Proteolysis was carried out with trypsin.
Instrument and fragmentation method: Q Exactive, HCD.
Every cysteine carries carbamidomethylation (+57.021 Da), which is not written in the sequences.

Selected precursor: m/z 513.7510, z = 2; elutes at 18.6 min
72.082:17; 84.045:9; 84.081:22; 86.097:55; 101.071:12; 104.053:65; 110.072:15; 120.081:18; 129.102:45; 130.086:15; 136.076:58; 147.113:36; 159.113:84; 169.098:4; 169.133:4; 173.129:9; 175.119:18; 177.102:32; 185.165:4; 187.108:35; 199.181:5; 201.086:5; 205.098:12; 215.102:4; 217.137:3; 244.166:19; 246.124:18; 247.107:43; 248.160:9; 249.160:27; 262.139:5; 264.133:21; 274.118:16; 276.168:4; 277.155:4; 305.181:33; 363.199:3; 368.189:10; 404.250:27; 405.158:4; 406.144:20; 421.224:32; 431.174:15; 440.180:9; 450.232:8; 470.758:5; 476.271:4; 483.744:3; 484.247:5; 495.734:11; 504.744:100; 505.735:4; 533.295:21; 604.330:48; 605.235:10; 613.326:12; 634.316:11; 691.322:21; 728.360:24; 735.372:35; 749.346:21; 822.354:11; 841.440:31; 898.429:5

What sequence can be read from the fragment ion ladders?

The precursor ion (m/z 513.7510, charge 2+) has a neutral mass of 1025.487 Da.

We read the y series from the C-terminus, starting from water plus a proton (19.018):
y1 147.113: +128.095 = K
y2 248.160: +101.047 = T
y3 305.181: +57.021 = G
y4 404.250: +99.069 = V
y5 533.295: +129.045 = E
y6 604.330: +71.035 = A
y7 735.372: +131.042 = M
y8 898.429: +163.057 = Y
From the last y ion to the whole peptide (MH+): 128.07 = Q

The sequence assigned to this spectrum is QYMAEVGTK, and its computed mass is 1025.485 Da.

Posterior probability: 0.99
Peak labels: imm(V) at 72.082 | imm(E-H2O) at 84.045 | imm(K-NH3) at 84.081 | a1+ at 101.071 | imm(M) at 104.053 | y1-H2O+ at 129.102 | y1-NH3+ at 130.086 | imm(Y) at 136.076 | y1+ at 147.113 | AE internal at 201.086 | y2+ at 248.160 | a2+ at 264.133 | b2-H2O+ at 274.118 | y3+ at 305.181 | y7++ at 368.189 | y4+ at 404.250 | b3-H2O+ at 405.158 | b3-NH3+ at 406.144 | prec-H2O++ at 504.744 | y5+ at 533.295 | y6+ at 604.330 | b5-H2O+ at 605.235 | y7+ at 735.372 | y8+ at 898.429